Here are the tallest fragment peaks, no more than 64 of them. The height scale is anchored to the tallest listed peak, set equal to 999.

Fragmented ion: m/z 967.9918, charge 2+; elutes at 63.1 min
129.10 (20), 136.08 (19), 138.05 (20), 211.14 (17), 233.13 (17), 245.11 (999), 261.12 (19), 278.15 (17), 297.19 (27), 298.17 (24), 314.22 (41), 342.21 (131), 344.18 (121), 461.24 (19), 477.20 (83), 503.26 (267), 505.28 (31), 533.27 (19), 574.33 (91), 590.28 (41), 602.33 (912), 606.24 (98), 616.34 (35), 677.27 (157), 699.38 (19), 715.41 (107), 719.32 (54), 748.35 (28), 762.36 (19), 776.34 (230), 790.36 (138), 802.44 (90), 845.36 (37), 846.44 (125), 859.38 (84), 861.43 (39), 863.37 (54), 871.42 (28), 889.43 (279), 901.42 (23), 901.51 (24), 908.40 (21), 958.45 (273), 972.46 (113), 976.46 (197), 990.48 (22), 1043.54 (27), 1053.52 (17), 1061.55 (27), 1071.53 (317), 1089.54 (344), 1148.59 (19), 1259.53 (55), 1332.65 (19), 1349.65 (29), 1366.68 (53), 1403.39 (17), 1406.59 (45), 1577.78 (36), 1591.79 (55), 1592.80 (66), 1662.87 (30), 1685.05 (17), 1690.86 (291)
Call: LPSYEEAVSLPYKVPEGG
Certainty: 95%
Modified residues: none; Elemental formula: C89H135N19O29; Monoisotopic mass: 1933.9673 Da; Precursor error: +0.9 ppm; Share of listed intensity explained: 35%; Bonds covered: 10 of 17; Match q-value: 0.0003; Protein's organism: Bos taurus; Order taken from the database: L1-P2, P11-Y12, K13-G18
Marked peaks:
  136.08 immonium Y
  211.14 b2
  298.17 b3
  461.24 b4
  477.20 int. PSYE
  590.28 b5
  606.24 int. PSYEE
  677.27 int. PSYEEA
  719.32 b6
  762.36 a7
  790.36 b7
  846.44 y8
  861.43 a8
  871.42 b8-H2O
  889.43 b8
  958.45 b9-H2O
  976.46 b9
  1061.55 a10
  1071.53 b10-H2O
  1089.54 b10
  1349.65 b12

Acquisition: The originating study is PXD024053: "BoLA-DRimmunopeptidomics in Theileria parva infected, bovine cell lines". The sample analysed here came from Bos taurus. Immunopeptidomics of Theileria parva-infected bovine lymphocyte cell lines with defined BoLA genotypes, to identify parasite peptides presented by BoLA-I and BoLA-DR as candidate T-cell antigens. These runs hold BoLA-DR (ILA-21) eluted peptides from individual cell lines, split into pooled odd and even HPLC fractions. The peptides under study were measured in the absence of a protease digestion step.